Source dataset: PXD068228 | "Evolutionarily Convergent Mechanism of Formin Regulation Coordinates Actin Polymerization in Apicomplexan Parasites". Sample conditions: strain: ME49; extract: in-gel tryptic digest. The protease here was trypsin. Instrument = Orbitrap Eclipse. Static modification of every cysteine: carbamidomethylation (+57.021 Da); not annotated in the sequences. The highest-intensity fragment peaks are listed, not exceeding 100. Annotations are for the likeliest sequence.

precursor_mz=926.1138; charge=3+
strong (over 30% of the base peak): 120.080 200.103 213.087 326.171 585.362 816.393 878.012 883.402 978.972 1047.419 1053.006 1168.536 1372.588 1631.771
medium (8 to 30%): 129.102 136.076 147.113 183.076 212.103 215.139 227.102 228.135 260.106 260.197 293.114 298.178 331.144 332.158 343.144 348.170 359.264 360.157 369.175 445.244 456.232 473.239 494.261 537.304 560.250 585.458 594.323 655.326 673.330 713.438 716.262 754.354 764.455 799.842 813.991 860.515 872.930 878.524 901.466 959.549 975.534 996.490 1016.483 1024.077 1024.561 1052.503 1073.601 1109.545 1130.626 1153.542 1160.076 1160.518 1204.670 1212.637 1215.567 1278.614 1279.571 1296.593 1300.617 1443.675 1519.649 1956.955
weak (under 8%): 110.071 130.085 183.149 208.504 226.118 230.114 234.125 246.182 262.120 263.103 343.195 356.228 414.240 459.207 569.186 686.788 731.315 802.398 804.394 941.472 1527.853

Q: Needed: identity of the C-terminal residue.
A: Lysine, written K.

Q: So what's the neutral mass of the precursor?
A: 2775.320 Da [(m/z − 1.00728) × 3].

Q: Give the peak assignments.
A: y1 147.11, y2 260.20, y3 359.26, y5 585.36, y9 901.47, y10 1016.48, y11 1153.54, y12 1300.62, y15 1631.77, y15 2+ 816.39, y16 2+ 872.93, y18 2+ 978.97, y19 2+ 1052.50, b2 200.10, b3 331.14, b4 459.21, b5 560.25, b6 673.33, y1-H2O 129.10, y1-NH3 130.09, b2-NH3 183.08, b6-H2O 655.33, b7-H2O 802.40, internal-QT-H2O 212.10, internal-PD 213.09, internal-TL 215.14, internal-PE 227.10, internal-QT 230.11, internal-QM 260.11, internal-PDI 326.17, internal-PAY 332.16, internal-QTL 343.20, internal-FPD 360.16, internal-IPAY 445.24, internal-LFPD 473.24, internal-PDIPA 494.26, internal-PAYFHD 731.32, imm(H) 110.07, imm(F) 120.08, imm(Y) 136.08, y19 2+ iso1 1053.01

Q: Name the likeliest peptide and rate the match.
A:
  AQMQTLFPDIPAYFHDSGGDPEVIK (very strong, 99%)

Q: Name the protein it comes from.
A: Peptidase M16 inactive domain-containing protein (TGME49_227948, S8G6E0), residues 404 to 428.

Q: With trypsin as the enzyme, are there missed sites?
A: No missed cleavages.

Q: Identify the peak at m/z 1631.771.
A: The ion y15 gives the peak at m/z 1631.771; it corresponds to the last 15 residues (PAYFHDSGGDPEVIK), charge 1+.

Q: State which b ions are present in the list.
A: b2, b3, b4, b5 and b6.